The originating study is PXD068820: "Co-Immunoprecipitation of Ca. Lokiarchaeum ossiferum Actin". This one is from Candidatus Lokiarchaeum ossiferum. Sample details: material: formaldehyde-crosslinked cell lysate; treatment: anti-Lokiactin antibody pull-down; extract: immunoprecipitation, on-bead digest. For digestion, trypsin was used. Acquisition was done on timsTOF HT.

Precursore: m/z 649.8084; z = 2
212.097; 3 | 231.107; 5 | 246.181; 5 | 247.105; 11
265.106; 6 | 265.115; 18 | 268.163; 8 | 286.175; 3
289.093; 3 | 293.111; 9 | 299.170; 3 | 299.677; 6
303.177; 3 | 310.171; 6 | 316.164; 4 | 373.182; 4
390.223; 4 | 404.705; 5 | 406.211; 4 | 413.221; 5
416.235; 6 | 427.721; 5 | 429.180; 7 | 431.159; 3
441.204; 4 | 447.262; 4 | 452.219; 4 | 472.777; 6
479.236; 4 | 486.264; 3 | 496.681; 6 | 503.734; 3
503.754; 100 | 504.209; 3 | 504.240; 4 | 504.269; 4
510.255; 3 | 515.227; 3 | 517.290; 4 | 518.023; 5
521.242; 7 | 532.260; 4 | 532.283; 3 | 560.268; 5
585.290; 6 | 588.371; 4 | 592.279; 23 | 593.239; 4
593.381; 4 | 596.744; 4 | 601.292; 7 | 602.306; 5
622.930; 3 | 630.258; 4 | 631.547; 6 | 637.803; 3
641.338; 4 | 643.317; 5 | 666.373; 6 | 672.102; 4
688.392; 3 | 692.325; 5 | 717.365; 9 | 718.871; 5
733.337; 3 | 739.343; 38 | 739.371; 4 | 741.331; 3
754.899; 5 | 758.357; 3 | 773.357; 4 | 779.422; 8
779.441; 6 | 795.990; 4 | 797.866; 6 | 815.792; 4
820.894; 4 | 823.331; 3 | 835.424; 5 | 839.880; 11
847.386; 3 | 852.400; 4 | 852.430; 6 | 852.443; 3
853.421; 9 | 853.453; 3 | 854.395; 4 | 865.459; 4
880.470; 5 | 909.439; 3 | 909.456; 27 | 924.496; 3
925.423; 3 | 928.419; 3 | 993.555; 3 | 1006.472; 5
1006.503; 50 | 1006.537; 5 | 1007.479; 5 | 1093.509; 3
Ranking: {"EYPGIFADC[Carbamidomethyl]VK": "99%"}
Bond coverage: 9 of 10 | Observed mass: 1297.602 Da
Marked peaks:
| m/z | ion |
|---|---|
| 246.181 | y2 |
| 265.115 | a2 |
| 268.163 | internal-PGI |
| 293.111 | b2 |
| 406.211 | y3 |
| 429.180 | b4-H2O |
| 503.754 | y9++ |
| 504.209 | y4-NH3 |
| 521.242 | y4 |
| 560.268 | b5 |
| 585.290 | y10++ |
| 592.279 | y5 |
| 739.343 | y6 |
| 852.430 | y7 |
| 909.456 | y8 |
| 1006.503 | y9 |